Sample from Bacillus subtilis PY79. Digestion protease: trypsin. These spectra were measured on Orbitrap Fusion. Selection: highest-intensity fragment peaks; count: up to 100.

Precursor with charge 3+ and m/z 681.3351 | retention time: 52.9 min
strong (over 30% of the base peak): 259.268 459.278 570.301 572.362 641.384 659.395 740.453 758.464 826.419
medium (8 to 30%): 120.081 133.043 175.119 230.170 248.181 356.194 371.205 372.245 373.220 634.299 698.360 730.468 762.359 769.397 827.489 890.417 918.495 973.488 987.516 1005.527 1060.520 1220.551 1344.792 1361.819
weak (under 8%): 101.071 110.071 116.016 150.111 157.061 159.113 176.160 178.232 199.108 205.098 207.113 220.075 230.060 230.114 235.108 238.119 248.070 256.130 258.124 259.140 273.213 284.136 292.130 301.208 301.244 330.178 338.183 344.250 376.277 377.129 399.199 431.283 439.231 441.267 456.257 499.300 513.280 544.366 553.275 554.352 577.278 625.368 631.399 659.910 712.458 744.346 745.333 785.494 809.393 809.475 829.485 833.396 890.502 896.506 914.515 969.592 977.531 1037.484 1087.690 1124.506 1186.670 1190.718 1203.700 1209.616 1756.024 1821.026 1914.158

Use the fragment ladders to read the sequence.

The precursor sits at m/z 681.3351 with charge 3+, so the neutral mass is 2040.983 Da.

y ions in order from the C-terminus, measured from water plus a proton (19.018):
y1 175.119: +156.101 = R
y3 373.220: +198.101 = possibly P + T (order not shown)
y5 577.278: +204.058 = possibly G + M(+15.99) (order not shown)
y6 634.299: +57.021 = G
y7 762.359: +128.060 = Q
y8 833.396: +71.037 = A
y9 890.417: +57.021 = G
y10 1037.484: +147.067 = F
Last y ion to whole peptide (MH+): 1004.51 = unidentified residues

The b series is read from the N-terminus and starts from a proton (1.007):
b1 301.208: +300.201 = A with the terminal +229.16
b2 372.245: +71.037 = A
b3 459.278: +87.033 = S
b4 572.362: +113.084 = L/I
b5 659.395: +87.033 = S
b6 758.464: +99.069 = V
b7 918.495: +160.031 = C(+57.02)
b8 1005.527: +87.032 = S
b10 1209.616: +204.089 = possibly F + G (order not shown)

The steps fix [+229.1629]-AASLSVC[+57.0215]SFGAQG[204.058 Da][198.101 Da]R, where a mass stands for residues that they leave open. Leu and Ile weigh the same, so both are written L.

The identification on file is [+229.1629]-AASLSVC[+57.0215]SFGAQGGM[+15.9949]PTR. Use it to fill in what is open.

204.058 Da is GM[+15.9949], whose residues add up to 204.057.
198.101 Da is PT, whose residues add up to 198.100.
The peptide's calculated mass is 2040.992 Da.

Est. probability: 99%
Assignments: 175.12 [y_1]; 373.22 [y_3]; 577.28 [y_5]; 634.30 [y_6]; 762.36 [y_7]; 833.40 [y_8]; 890.42 [y_9]; 1037.48 [y_10]; 301.21 [b_1]; 372.25 [b_2]; 459.28 [b_3]; 572.36 [b_4]; 659.40 [b_5]; 758.46 [b_6]; 918.50 [b_7]; 1005.53 [b_8]; 1209.62 [b_10]; 259.14 [y_2-NH3]; 356.19 [y_3-NH3]; 456.26 [y_4-CH4SO]; 513.28 [y_5-CH4SO]; 570.30 [y_6-CH4SO]; 698.36 [y_7-CH4SO]; 744.35 [y_7-H2O]; 745.33 [y_7-NH3]; 769.40 [y_8-CH4SO]; 826.42 [y_9-CH4SO]; 973.49 [y_10-CH4SO]; 1060.52 [y_11-CH4SO]; 1220.55 [y_12-CH4SO]; 441.27 [b_3-H2O]; 554.35 [b_4-H2O]; 641.38 [b_5-H2O]; 740.45 [b_6-H2O]; 987.52 [b_8-H2O]; 273.21 [a_1]; 344.25 [a_2]; 431.28 [a_3]; 544.37 [a_4]; 631.40 [a_5]; 730.47 [a_6]; 890.50 [a_7]; 977.53 [a_8]; 199.11 [int(PT)]; 205.10 [int(FG)]; 207.11 [int(SF-CO)]; 220.08 [int(C[+57.0215]S-CO)]; 230.06 [int(C[+57.0215]S-H2O)]; 235.11 [int(SF)]; 248.07 [int(C[+57.0215]S)]; 292.13 [int(SFG)]; 101.07 [Q immonium]; 120.08 [F immonium]; 133.04 [C(cam) immonium]; 230.17 [cleaved tag]